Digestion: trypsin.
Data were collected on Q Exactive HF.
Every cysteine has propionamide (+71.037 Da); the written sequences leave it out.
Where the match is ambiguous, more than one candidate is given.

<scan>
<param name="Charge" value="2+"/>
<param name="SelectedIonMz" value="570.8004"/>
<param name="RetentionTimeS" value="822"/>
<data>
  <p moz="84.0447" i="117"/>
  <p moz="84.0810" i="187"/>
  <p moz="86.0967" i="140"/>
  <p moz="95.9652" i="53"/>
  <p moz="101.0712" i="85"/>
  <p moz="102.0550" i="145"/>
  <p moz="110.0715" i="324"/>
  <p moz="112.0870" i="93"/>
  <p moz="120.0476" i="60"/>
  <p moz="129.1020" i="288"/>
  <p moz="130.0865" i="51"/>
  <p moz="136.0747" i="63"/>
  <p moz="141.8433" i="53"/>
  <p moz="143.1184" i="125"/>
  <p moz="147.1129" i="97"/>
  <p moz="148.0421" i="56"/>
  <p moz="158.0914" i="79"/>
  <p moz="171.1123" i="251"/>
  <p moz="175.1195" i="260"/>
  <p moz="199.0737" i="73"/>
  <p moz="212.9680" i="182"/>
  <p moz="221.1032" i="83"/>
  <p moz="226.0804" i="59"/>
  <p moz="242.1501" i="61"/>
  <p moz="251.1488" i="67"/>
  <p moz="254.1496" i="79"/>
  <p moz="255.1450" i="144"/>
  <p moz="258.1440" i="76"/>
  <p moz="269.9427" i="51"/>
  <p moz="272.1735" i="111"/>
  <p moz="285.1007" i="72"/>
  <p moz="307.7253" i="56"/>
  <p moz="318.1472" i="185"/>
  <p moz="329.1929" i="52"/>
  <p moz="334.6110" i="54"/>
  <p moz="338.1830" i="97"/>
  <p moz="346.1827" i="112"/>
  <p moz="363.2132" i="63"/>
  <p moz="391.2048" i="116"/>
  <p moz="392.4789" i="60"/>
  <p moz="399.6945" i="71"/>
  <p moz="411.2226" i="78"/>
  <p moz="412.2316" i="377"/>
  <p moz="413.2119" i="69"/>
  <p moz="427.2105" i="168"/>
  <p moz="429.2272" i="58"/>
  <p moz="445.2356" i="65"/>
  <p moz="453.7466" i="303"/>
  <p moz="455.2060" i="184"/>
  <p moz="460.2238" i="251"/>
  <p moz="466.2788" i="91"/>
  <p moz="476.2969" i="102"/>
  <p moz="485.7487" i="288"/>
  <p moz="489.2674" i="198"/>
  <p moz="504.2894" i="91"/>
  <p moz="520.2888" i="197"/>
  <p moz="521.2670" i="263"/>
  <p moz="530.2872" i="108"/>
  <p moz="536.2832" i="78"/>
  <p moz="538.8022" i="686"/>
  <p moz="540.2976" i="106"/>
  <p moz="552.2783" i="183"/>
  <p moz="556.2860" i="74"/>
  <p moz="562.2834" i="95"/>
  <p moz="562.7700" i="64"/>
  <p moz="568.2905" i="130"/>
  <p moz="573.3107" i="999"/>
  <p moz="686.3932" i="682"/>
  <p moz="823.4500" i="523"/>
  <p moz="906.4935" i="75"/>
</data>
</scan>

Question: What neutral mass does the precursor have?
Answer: Neutral mass: 1139.586 Da; formula: (m/z − 1.00728) × 2.

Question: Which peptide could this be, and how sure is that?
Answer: VAM(ox)HILNNGR (confident, 99%)

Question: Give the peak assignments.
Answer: y1 at 175.12, y3 at 346.18, y4 at 460.22, y5 at 573.31, y6 at 686.39, y7 at 823.45, y7(2+) at 412.23, y8(2+) at 485.75, y9(2+) at 521.27, b2 at 171.11, b3 at 318.15, b4 at 455.21, b5 at 568.29, y1-NH3 at 158.09, y5-NH3 at 556.29, y8-CH4SO at 906.49, y8-CH4SO(2+) at 453.75, y9-CH4SO(2+) at 489.27, b3-CH4SO at 254.15, b4-CH4SO at 391.20, b5-CH4SO at 504.29, a2 at 143.12, a4 at 427.21, a5 at 540.30, prec-CH4SO(2+) at 538.80, prec-NH3(2+) at 562.28, internal-HI at 251.15, internal-M(ox)H at 285.10, imm(L/I) at 86.10, imm(H) at 110.07, imm(R-NH3) at 112.09

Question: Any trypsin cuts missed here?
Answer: None.

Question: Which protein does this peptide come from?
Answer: Very long-chain specific acyl-CoA dehydrogenase, mitochondrial (ACADVL, P48818), residues 332 to 341.

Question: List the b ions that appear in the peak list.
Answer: b2, b3, b4 and b5.